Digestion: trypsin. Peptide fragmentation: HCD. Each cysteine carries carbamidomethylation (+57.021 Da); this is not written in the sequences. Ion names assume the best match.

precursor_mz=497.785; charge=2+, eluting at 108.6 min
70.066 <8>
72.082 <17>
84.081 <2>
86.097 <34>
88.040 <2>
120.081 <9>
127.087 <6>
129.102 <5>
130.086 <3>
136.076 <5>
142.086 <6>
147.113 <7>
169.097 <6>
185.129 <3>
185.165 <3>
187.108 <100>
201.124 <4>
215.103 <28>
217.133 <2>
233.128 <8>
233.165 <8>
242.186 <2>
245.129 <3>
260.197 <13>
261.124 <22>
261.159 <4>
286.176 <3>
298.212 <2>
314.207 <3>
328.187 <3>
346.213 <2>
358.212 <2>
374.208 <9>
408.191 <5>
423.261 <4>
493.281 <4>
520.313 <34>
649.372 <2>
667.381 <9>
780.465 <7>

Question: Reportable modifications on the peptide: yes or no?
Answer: No.

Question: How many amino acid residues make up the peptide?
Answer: Peptide length = 8 residues.

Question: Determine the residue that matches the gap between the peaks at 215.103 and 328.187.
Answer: For a gap of 113.084, the match is leucine or isoleucine (L/I), with residue mass 113.084.

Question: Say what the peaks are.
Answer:
mz,ion
147.113,y1 +K
260.197,y2 +I
423.261,y3 +Y
520.313,y4 +P
667.381,y5 +F
780.465,y6 +L
215.103,b2 +DV
328.187,b3 +L
129.102,y1-18
130.086,y1-17
242.186,y2-18
88.040,a1
187.108,a2
217.133,internal-FP-28
233.128,internal-PY-28
233.165,internal-LF-28
245.129,internal-FP
261.124,internal-PY
261.159,internal-LF
358.212,internal-LFP
374.208,internal-PYI
408.191,internal-FPY
70.066,imm(P)
72.082,imm(V)
84.081,imm(K-17)
86.097,imm(L/I)
120.081,imm(F)
136.076,imm(Y)

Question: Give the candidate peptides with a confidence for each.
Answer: DVLFPYIK
Confidence in the match: 99%

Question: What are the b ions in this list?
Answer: b2 and b3.